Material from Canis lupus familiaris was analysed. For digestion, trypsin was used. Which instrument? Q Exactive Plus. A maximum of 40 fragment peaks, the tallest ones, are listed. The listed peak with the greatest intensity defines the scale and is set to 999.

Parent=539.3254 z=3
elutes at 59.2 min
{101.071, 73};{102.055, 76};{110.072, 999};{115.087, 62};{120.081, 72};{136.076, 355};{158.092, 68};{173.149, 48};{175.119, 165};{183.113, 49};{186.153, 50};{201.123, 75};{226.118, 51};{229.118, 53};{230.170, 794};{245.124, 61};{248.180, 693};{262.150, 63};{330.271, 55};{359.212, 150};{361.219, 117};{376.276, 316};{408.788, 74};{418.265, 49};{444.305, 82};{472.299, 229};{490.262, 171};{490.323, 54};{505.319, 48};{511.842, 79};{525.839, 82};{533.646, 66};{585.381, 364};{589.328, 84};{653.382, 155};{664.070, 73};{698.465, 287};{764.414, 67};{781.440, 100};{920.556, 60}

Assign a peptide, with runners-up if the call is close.
(tmt)-EIIIHQNYK(tmt)
Conf.: very high

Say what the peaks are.
101.071 immonium Q, 102.055 immonium E, 110.072 immonium H, 136.076 immonium Y, 230.170 whole tag, 359.212 b1, 376.276 y1, 418.265 b5^2, 444.305 a2, 472.299 b2, 533.646 prec-NH3^3, 585.381 b3, 653.382 y3, 698.465 b4, 764.414 y4-NH3, 781.440 y4

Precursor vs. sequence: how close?
The theoretical m/z is 539.3239, which gives an error of +2.7 ppm.

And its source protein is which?
Plasma kallikrein (KLKB1, A0A8C0NP43), residues 917 to 925.

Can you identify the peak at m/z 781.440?
At m/z 781.440: y4, corresponding to the last 4 residues (QNYK), charge 1+.